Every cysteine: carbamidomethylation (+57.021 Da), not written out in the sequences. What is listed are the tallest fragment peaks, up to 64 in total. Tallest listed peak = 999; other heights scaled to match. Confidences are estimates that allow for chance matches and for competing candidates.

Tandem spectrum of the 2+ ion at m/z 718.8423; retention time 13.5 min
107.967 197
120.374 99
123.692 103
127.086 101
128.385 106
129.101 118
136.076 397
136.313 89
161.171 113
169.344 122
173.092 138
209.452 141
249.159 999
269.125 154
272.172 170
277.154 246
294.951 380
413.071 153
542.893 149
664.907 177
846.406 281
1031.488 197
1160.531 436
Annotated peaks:
mz,ion
136.08,immonium Y
249.16,a2
272.17,y2
277.15,b2
846.41,y8
1031.49,y10
1160.53,y11
Hits:
- YIENAQNSASSPR	strong, 90%
Theoretical neutral mass: 1435.6692 Da; Precursor error: +0.6 ppm; Share of listed intensity explained: 54%; Backbone bonds with an ion: 4 of 12; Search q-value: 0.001; Precursor neutral mass: 1435.670 Da; Stretches of unproven order: Y1-I2, N4-A5, Q6-S11, P12-R13

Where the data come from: The biological source of the sample is Xenopus laevis. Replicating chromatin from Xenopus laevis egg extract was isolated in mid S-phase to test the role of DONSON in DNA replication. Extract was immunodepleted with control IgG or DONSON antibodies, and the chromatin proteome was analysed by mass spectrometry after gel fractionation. Sample details: material: egg extract replicating chromatin; fraction: band 04. Cleaved with trypsin. Instrument for these spectra: Orbitrap Fusion Lumos.